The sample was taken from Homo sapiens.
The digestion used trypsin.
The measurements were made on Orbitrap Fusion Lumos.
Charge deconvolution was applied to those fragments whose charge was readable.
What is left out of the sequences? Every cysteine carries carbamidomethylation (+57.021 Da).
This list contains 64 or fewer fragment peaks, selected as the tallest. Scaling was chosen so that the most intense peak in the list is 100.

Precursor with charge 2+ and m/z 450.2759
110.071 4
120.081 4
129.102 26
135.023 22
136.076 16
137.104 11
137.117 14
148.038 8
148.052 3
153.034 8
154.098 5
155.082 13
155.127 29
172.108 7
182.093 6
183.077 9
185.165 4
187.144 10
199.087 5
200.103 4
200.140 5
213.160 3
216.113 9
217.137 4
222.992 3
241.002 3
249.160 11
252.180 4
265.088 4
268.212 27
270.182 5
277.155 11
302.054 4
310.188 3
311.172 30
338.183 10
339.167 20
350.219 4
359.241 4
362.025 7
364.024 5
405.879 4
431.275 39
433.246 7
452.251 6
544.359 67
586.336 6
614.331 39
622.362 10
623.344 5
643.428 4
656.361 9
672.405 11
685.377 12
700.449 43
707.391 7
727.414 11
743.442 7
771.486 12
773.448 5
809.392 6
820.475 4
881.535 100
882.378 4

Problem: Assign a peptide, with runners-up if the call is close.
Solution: QAGVIYLK[+8.0142]
Match confidence: 0.99

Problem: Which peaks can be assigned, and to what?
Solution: Y immonium = 136.076, y1-H2O = 137.117, y1 = 155.127, a2 = 172.108, b2-H2O = 182.093, b2-NH3 = 183.077, int(VI-CO) = 185.165, b2 = 200.103, int(VI) = 213.160, int(IY-CO) = 249.160, y2 = 268.212, int(GVI) = 270.182, int(IY) = 277.155, b4-H2O = 338.183, b4-NH3 = 339.167, y3 = 431.275, int(GVIY) = 433.246, b5-NH3 = 452.251, y4 = 544.359, b6-H2O = 614.331, y5 = 643.428, y6 = 700.449, b7-H2O = 727.414, y7 = 771.486

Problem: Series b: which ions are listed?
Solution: b2.

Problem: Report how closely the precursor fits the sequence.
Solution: Referenced to the computed m/z of 450.2757, the error is +0.5 ppm.

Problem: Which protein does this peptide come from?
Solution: Importin-7 (IPO7, O95373), residues 54 to 61.